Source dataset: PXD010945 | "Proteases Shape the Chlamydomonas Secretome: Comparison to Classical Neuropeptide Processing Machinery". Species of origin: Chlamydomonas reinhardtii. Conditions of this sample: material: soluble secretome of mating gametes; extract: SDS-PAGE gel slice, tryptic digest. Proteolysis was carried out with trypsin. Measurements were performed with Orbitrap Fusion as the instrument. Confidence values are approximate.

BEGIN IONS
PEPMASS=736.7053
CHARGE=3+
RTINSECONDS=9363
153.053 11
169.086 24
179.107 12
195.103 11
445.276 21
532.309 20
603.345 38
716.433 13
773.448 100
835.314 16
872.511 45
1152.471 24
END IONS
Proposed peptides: {"SGETEDSFIADLAVGLASGQIK": "probable"}
PTMs: none | Theoretical neutral mass: 2207.0958 Da | Error: -0.8 ppm | Share of listed intensity explained: 83% | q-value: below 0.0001 | Stretches of unproven order: S1-D11, L12-A13, G19-K22
Peaks accounted for:
- y4, 445.276
- y5, 532.309
- y6, 603.345
- y7, 716.433
- y8, 773.448
- y9, 872.511
- b11, 1152.471
- b8-H2O, 835.314